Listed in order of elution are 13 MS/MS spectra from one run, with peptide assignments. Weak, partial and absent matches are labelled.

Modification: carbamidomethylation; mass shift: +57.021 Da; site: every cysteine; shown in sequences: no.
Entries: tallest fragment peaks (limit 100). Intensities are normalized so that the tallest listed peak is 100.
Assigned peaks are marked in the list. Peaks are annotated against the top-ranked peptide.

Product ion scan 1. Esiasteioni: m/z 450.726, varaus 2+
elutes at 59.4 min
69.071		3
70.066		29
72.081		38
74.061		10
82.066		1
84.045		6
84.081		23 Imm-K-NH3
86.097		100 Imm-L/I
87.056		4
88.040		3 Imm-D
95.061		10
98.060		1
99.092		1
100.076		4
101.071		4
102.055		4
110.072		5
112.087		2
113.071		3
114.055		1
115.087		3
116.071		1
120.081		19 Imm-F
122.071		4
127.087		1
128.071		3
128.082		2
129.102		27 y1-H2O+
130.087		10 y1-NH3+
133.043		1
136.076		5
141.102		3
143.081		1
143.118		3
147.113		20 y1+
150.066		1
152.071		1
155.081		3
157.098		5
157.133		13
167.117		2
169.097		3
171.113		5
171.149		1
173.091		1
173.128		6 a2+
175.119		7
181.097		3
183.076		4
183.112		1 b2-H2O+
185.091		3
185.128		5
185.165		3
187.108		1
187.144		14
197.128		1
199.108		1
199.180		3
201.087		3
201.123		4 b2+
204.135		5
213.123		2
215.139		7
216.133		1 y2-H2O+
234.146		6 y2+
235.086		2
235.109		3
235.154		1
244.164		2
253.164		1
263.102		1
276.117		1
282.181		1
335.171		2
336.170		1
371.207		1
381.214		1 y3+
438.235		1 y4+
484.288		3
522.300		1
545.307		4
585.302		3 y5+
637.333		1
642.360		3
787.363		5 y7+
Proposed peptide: ISDFGFSK (prob. 0.50); alternatively LSDFGFSK (prob. 0.50)

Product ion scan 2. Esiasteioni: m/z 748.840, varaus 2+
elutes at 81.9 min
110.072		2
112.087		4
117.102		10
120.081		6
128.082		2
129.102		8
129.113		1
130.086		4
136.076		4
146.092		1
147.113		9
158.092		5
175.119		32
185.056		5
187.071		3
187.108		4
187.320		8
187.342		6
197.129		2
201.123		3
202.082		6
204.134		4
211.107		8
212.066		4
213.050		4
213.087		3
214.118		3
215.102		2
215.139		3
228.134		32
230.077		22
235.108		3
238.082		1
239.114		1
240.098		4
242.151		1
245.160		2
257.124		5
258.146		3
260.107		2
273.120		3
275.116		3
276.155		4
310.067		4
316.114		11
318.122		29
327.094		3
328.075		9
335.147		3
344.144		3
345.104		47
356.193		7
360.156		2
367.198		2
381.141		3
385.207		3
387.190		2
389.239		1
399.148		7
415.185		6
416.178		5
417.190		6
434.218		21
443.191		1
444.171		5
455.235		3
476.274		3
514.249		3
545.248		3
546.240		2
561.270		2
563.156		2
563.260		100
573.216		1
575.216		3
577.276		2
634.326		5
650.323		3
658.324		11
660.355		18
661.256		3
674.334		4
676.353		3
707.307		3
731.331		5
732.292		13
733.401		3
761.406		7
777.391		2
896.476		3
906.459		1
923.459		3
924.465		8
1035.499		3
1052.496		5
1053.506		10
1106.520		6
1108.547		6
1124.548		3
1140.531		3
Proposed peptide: unassigned

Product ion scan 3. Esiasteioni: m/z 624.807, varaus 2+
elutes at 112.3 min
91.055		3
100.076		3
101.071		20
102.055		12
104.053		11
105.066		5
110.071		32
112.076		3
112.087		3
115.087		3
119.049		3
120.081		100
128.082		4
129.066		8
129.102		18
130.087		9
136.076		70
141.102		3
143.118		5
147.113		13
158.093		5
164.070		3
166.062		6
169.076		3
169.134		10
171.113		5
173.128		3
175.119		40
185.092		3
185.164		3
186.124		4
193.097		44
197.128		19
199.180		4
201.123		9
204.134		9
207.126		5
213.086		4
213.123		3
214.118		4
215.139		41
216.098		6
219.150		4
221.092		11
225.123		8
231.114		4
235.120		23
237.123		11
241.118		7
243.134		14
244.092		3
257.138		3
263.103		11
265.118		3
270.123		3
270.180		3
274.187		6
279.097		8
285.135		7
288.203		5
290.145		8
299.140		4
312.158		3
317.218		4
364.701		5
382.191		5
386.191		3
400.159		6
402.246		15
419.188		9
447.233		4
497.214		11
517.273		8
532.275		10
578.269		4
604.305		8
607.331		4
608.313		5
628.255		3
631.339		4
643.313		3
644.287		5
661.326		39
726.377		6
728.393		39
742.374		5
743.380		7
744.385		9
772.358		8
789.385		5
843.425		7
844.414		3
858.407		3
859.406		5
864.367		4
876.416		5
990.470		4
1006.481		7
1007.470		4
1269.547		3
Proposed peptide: unassigned

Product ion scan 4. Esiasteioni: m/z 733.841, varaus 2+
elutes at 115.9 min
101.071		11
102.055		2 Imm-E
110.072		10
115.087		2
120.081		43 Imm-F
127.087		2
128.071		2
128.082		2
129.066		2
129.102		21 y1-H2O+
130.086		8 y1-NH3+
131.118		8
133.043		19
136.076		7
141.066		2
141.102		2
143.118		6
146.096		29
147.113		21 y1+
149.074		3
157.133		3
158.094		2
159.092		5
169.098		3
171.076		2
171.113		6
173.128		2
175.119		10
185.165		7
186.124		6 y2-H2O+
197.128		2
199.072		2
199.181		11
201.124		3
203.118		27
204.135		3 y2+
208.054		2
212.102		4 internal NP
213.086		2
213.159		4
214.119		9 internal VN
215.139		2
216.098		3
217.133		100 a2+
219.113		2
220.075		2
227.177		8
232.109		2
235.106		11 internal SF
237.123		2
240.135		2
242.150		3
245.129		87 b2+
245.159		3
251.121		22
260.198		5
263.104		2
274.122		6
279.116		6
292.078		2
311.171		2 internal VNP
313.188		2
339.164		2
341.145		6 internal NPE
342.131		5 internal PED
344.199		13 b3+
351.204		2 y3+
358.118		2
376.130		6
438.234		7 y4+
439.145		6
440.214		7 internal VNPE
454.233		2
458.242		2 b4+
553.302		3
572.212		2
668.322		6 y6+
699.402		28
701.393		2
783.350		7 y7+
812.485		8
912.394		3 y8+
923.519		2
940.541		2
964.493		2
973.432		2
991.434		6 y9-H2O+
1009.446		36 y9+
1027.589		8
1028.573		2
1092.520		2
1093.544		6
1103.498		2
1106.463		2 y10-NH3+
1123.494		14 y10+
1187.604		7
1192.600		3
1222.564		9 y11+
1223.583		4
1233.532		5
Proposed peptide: [+26.0157]-AFVNPEDTESFGK (prob. 0.85); alternatively other (prob. 0.15)
Calculated mass: 1465.6725 Da; Intensity explained: 54%; Species: Taeniopygia guttata; Order not fixed by the main ion series: A1-F2, T8-E9

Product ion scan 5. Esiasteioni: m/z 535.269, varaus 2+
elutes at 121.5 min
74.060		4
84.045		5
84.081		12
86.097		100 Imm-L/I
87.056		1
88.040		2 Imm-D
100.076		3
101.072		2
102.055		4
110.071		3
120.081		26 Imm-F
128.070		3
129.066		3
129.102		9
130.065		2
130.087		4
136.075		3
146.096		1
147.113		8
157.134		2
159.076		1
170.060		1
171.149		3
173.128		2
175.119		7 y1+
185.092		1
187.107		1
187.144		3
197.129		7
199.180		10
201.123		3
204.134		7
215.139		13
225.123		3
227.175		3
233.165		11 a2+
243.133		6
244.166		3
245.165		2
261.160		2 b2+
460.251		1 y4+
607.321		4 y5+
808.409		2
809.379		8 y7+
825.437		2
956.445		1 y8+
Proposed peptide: LFSN[+0.9840]FLGDR (prob. 0.60); alternatively other (prob. 0.40)

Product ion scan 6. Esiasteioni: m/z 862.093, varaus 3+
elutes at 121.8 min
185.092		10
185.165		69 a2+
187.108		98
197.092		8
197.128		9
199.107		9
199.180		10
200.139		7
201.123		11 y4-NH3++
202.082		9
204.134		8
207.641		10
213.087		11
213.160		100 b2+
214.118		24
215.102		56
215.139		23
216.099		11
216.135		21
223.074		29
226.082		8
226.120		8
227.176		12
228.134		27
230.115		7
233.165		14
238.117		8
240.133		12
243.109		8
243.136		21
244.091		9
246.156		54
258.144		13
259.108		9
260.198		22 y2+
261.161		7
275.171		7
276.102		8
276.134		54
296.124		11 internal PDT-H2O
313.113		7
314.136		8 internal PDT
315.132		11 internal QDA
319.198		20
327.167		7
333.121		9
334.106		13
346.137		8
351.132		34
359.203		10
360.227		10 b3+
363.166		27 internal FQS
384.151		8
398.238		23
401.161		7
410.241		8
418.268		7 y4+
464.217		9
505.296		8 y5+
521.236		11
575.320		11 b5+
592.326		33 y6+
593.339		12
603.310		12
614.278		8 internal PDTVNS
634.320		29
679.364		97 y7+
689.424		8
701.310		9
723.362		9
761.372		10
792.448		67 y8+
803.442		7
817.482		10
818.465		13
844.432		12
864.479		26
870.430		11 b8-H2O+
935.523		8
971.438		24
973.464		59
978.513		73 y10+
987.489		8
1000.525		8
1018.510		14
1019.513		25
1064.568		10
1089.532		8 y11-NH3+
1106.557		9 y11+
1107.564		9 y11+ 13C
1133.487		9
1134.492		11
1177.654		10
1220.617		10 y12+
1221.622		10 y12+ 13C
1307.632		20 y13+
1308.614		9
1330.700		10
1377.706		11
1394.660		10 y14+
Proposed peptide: VLFQSPDTVNSSSNQDALSSSSALK as its M+2 isotope (prob. 0.95)
Calculated mass: 2581.2508 Da; Intensity explained: 36%; Species: Taeniopygia guttata; Order not fixed by the main ion series: V1-L2, Q4-S5, P6-S11, D16-A17, S22-A23, L24-K25

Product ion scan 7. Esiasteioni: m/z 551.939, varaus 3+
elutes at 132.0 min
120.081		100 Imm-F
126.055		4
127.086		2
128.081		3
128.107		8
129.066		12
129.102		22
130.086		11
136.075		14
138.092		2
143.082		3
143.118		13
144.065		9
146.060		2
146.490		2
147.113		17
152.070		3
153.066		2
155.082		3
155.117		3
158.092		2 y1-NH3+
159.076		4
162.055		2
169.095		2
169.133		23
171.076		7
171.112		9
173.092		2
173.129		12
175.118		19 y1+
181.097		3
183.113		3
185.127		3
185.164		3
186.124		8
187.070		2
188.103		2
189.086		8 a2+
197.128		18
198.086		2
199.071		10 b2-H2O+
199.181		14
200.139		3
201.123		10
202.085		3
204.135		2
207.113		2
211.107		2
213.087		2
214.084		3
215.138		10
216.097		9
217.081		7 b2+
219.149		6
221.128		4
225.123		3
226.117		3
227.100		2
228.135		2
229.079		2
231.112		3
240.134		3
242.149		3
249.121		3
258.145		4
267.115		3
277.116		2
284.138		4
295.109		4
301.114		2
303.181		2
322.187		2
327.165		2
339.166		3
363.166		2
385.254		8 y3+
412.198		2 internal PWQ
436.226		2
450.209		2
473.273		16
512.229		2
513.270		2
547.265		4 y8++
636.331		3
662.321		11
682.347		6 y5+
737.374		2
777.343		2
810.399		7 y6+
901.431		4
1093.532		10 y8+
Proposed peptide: DTFPVPWQCHPLR as its M+1 isotope (prob. 0.99)
Calculated mass: 1651.7929 Da; Intensity explained: 31%; Species: Taeniopygia guttata; Order not fixed by the main ion series: D1-T2, F3-V5, P6-W7, C9-H10, P11-L12

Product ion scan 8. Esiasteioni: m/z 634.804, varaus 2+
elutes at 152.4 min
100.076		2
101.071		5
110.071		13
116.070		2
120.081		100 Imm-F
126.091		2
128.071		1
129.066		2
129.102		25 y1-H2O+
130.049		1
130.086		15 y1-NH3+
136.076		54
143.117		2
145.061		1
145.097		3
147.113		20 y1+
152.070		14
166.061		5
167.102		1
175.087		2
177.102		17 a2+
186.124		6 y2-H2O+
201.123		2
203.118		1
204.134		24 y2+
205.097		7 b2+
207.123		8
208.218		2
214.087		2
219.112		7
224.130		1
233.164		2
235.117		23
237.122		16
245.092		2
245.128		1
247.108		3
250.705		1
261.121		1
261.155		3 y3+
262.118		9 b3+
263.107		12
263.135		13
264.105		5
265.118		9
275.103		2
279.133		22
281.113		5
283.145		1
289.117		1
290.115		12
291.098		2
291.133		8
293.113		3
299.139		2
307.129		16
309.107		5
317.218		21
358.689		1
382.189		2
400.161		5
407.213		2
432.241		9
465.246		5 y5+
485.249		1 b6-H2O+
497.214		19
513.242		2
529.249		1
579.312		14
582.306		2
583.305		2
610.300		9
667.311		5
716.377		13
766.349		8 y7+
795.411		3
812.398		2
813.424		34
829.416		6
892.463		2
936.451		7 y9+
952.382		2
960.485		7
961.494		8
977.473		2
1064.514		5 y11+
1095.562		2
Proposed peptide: GFGAGLWN[+0.9840]GFGGK (prob. 0.98)
Calculated mass: 1267.5986 Da; Intensity explained: 35%; Species: Taeniopygia guttata; Order not fixed by the main ion series: G1-F2, G5-L6, W7-N8, G9-F10

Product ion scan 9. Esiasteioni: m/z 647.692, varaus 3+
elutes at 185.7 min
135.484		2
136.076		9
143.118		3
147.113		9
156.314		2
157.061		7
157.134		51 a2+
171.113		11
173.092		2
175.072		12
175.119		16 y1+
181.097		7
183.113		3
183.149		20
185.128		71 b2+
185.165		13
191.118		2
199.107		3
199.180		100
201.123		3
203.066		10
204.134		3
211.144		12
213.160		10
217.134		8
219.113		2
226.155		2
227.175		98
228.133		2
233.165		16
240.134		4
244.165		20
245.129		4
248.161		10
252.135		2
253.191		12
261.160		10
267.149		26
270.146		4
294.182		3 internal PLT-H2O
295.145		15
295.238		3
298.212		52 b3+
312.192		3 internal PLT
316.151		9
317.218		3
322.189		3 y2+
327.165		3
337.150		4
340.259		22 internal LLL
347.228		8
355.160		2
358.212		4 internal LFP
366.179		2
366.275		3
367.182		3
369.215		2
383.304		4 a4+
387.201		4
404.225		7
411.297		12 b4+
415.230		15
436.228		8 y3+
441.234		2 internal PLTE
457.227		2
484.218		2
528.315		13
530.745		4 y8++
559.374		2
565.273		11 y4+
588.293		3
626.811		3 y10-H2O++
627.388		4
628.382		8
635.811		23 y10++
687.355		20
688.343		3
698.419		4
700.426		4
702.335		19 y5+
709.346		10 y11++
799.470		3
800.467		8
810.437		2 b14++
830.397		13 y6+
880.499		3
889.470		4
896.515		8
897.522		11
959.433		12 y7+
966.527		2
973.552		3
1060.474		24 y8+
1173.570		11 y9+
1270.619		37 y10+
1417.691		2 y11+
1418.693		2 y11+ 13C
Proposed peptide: ALLLLFPLTEQHENFR (prob. 0.99)
Calculated mass: 1940.0520 Da; Intensity explained: 39%; Specificity: one end was not made by the enzyme; Order not fixed by the main ion series: A1-L2

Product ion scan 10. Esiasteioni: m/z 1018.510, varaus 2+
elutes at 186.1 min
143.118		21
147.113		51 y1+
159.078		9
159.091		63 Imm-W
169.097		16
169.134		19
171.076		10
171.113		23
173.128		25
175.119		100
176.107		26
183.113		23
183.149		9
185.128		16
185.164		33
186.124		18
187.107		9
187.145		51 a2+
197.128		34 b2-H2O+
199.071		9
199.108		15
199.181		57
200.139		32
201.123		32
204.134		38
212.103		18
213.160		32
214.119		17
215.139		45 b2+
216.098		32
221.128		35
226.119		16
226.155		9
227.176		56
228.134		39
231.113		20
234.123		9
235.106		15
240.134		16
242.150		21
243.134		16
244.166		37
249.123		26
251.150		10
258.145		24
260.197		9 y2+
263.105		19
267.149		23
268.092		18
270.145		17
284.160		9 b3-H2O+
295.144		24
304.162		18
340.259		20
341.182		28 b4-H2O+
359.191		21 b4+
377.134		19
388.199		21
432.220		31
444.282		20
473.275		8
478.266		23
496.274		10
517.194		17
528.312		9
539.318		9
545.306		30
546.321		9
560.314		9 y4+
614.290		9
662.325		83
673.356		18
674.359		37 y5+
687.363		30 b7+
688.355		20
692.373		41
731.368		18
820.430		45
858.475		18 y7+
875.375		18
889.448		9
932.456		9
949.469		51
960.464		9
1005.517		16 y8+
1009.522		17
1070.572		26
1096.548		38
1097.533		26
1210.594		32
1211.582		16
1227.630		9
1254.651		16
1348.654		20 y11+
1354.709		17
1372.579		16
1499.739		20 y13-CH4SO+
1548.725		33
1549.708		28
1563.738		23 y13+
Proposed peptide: TLSGISQDDLM[+15.9949]AINNWIK as its M+1 isotope (prob. 0.99)
Calculated mass: 2034.0092 Da; Intensity explained: 20%; Species: Taeniopygia guttata; Order not fixed by the main ion series: T1-L2, S3-G4, S6-Q7, D8-L10, A12-I13, N15-W16

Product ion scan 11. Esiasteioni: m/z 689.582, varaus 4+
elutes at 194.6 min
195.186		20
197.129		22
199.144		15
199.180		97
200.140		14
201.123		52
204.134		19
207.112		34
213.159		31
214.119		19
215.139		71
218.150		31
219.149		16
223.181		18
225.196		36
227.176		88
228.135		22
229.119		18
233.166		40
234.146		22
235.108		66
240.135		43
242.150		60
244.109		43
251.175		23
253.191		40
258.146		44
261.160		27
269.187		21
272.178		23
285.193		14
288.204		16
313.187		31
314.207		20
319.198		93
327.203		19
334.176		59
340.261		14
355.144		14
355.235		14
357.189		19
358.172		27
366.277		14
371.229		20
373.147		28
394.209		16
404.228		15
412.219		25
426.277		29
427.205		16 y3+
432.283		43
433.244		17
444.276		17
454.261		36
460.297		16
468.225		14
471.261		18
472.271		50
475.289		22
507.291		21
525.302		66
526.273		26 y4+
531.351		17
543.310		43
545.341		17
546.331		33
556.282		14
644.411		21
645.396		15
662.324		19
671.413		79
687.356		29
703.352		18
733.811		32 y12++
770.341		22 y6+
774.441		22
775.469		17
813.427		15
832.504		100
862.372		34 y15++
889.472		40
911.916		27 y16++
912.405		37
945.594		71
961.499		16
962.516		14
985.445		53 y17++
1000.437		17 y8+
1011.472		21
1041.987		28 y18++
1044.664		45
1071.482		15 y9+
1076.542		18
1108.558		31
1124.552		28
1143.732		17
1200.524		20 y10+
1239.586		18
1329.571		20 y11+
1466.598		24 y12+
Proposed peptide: SVEGWILFVTGVHEEATEEDVHDR as its M+1 isotope (prob. 0.90)
Calculated mass: 2753.2933 Da; Intensity explained: 11%; Order not fixed by the main ion series: S1-I6, T10-V12, T17-E18, E19-D20, H22-R24

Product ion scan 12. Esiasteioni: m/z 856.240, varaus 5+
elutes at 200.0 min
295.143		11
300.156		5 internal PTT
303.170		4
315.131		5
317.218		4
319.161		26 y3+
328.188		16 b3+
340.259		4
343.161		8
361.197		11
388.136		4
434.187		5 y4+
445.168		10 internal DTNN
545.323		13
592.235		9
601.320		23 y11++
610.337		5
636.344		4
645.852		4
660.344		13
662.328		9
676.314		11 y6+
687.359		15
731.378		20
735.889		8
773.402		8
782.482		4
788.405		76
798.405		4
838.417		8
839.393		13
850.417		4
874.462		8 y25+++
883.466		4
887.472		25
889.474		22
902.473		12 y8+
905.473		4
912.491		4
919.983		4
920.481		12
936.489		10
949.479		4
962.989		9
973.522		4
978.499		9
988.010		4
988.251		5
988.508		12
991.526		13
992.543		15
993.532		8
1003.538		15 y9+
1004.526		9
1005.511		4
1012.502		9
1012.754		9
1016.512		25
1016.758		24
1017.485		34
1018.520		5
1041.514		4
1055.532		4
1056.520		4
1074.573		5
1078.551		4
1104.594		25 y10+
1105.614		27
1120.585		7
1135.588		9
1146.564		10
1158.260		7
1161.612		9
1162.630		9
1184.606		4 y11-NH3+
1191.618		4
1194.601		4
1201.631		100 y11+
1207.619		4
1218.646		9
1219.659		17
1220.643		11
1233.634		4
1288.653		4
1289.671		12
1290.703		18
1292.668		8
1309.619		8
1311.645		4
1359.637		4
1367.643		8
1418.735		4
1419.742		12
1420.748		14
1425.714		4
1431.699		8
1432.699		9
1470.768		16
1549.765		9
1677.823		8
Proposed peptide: LVDTNNFDEYMKALGVGFATRQVAGFTKPTTIIELDGDK as its M+2 isotope (prob. 0.40); alternatively LVDTN[+0.9840]NFDEYMKALGVGFATRQVAGFTKPTTIIELDGDK as its M+1 isotope (prob. 0.05); alternatively LVDTNN[+0.9840]FDEYMKALGVGFATRQVAGFTKPTTIIELDGDK as its M+1 isotope (prob. 0.05); alternatively other (prob. 0.50)

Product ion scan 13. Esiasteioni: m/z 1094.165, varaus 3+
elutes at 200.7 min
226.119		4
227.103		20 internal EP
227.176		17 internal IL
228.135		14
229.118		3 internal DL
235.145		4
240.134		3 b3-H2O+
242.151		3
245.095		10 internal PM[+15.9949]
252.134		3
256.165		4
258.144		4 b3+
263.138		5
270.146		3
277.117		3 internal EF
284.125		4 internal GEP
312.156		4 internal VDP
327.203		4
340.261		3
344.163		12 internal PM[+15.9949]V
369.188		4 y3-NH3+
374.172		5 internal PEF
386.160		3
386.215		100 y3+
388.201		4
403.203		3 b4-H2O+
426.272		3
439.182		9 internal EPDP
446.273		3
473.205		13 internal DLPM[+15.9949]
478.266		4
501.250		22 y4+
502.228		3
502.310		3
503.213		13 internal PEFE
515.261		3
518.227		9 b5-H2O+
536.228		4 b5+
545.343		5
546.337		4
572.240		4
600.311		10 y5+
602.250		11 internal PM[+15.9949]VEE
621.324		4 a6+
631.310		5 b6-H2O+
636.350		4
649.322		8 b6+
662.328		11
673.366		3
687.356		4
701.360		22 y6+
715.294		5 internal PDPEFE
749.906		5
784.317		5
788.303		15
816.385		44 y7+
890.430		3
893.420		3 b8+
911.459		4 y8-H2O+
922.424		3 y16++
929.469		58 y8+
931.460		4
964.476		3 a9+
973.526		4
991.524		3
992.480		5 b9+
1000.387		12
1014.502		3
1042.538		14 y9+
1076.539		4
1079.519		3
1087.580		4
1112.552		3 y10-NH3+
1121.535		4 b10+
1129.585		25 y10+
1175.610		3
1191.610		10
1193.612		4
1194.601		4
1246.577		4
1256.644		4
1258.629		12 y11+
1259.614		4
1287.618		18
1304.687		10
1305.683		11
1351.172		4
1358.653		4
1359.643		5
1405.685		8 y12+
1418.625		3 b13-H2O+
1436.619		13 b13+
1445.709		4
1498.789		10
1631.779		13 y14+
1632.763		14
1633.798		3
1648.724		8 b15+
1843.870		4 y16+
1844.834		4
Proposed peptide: SLGYDLPM[+15.9949]VEEGEPDPEFESILDTVDPNR as its M+1 isotope (prob. 0.95)
Calculated mass: 3278.4813 Da; Intensity explained: 66%; Species: Taeniopygia guttata; Order not fixed by the main ion series: S1-G3, Y4-D5, P7-M8, E11-E13, P14-D15, P16-E17, P27-R29

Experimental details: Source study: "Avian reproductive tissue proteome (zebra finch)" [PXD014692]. Biological source: Taeniopygia guttata. Gonads dounced in RIPA buffer, 150 µg protein run on NuPAGE gel, 4 molecular-weight fractions per sample, in-gel trypsin digestion, StageTip desalting; EASY-nLC 1200 C18 215-min gradient, Q Exactive HF Top20 DDA, MaxQuant LFQ. Conditions of this sample: run type: fraction series; extract: RIPA buffer protein extract, SDS-PAGE in-gel tryptic digest. The protease here was trypsin. Fragment ions were generated by HCD.